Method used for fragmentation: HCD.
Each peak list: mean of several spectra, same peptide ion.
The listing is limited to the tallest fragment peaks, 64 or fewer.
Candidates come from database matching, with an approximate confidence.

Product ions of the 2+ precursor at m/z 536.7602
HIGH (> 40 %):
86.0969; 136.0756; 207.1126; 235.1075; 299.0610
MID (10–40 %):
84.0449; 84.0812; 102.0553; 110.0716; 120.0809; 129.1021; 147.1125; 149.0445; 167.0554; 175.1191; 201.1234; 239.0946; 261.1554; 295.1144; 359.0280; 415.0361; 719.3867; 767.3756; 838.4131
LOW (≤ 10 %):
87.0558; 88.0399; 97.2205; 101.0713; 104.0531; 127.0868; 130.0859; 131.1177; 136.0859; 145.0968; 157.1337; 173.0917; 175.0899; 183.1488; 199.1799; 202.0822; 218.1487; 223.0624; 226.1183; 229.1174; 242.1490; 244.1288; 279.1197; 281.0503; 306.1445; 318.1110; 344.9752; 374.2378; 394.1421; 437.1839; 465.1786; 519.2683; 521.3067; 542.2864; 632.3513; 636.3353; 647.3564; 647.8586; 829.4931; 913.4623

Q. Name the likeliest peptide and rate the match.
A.
1. AYAMDFINK (prob. 99%)

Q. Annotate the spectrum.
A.
  207.1126 a2
  136.0756 Y immonium
  86.0969 L/I immonium
  235.1075 b2
  838.4131 y7
  261.1554 y2
  129.1021 y1-H2O
  120.0809 F immonium
  767.3756 y6
  84.0812 K-NH3 immonium
  147.1125 y1
  521.3067 y4
  636.3353 y5
  318.1110 int(AMD)
  465.1786 int(AMDF)
  306.1445 b3
  87.0558 N immonium
  437.1839 b4
  374.2378 y3
  244.1288 y2-NH3
  394.1421 int(MDF)
  104.0531 M immonium
  88.0399 D immonium
  130.0859 y1-NH3